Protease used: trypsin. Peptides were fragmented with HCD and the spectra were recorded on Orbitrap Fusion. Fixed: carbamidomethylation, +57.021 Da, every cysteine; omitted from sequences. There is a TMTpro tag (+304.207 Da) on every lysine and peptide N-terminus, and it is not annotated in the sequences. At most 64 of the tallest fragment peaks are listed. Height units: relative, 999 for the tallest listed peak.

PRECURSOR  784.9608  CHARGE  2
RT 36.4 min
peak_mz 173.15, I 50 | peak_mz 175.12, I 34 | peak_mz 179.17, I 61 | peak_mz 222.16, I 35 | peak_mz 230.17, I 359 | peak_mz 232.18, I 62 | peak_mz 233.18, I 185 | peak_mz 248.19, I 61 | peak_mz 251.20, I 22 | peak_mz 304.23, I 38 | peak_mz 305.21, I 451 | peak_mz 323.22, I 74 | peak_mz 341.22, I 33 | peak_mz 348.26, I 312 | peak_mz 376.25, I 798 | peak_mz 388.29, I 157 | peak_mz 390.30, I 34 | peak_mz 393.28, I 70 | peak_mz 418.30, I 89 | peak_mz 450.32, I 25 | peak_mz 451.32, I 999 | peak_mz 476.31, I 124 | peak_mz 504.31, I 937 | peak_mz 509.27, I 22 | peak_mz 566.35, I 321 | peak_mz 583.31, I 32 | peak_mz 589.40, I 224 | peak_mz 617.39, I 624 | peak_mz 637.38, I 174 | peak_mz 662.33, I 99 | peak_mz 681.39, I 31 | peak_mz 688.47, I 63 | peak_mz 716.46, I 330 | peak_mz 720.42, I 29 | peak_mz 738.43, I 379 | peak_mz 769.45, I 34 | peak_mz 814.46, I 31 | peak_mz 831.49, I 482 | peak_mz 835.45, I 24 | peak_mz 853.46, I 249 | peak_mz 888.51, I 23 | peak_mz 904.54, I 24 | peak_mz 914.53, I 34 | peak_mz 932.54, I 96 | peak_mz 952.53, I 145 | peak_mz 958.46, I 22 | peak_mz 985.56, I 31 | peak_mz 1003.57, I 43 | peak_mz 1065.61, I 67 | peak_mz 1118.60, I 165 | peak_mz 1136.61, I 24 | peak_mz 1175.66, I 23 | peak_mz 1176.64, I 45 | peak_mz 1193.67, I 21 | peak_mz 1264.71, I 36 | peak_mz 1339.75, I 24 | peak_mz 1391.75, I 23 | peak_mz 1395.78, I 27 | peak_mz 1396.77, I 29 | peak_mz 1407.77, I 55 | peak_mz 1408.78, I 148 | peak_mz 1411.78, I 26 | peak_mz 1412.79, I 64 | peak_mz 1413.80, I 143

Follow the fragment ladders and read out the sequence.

Precursor (2+) at m/z 784.9608: neutral mass 1567.907 Da.

y ladder, starting at 19.018 for water plus a proton, read from the C-terminus:
y1 451.32: +432.30 = K(+304.21)
y2 566.35: +115.03 = D
y3 637.38: +71.03 = A
y4 738.43: +101.05 = T
y5 853.46: +115.03 = D
y6 952.53: +99.07 = V
y7 1065.61: +113.08 = L/I
y8 1193.67: +128.06 = Q
Step from the last y ion to MH+: 375.24 = A with the terminal +304.21

b ions, from the N-terminus, starting at a proton (1.007):
b1 376.25: +375.24 = A with the terminal +304.21
b2 504.31: +128.06 = Q
b3 617.39: +113.08 = L/I
b4 716.46: +99.07 = V
b5 831.49: +115.03 = D
b6 932.54: +101.05 = T
b7 1003.57: +71.03 = A
b8 1118.60: +115.03 = D
Subtracting water and the last b ion from MH+: 432.30 = K(+304.21)

The peptide AQLVDTADK is the match, with a theoretical mass of 1567.907 Da. Note that the steps do not separate L from I.

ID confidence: 0.99
Peak labels:
* 451.32 = y(1)
* 504.31 = b(2)
* 376.25 = b(1)
* 617.39 = b(3)
* 831.49 = b(5)
* 305.21 = intact tag
* 738.43 = y(4)
* 716.46 = b(4)
* 566.35 = y(2)
* 348.26 = a(1)
* 853.46 = y(5)
* 589.40 = a(3)
* 637.38 = y(3)
* 1118.60 = b(8)
* 952.53 = y(6)
* 476.31 = a(2)
* 932.54 = b(6)
* 1065.61 = y(7)
* 688.47 = a(4)
* 1176.64 = y(8)-NH3
* 1003.57 = b(7)
* 914.53 = b(6)-H2O
* 341.22 = internal-QLV
* 814.46 = b(5)-NH3
* 985.56 = b(7)-H2O
* 720.42 = y(4)-H2O
* 904.54 = a(6)
* 835.45 = y(5)-H2O
* 1175.66 = y(8)-H2O
* 1193.67 = y(8)